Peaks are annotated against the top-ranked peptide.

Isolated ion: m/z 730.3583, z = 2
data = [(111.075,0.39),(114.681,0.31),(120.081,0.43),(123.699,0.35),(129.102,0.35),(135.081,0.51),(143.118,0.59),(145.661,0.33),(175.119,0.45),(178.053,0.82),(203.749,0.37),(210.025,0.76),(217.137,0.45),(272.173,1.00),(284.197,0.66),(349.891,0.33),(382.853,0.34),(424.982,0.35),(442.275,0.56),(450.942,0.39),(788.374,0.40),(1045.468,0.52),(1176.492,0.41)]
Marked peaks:
175.119,y1 +R
272.173,y2 +P
442.275,y4 +GI
788.374,y7 +AC(+57.02)D
1045.468,y9 +EQ
1176.492,y10 +M
284.197,b3 +GLL
143.118,a2
Top candidate: GLLMEQAC(+57.02)DGIPR
Match confidence: confident
Close rivals: none found
Molecular formula: C60H102N18O20S2; Precursor mass error: +4.2 ppm; Protein: [acyl-carrier-protein] S-malonyltransferase (LtaPh_3535100, A0A640KTC9); Species: Leishmania tarentolae; Stretches of unproven order: G1-L3, E5-Q6, A7-D9, G10-I11

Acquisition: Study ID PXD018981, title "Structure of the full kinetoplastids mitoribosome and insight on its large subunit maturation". Species listed for the study: Leishmania tarentolae and Trypanosoma cruzi cruzi. The sample was digested using trypsin. MS instrument: Q Exactive.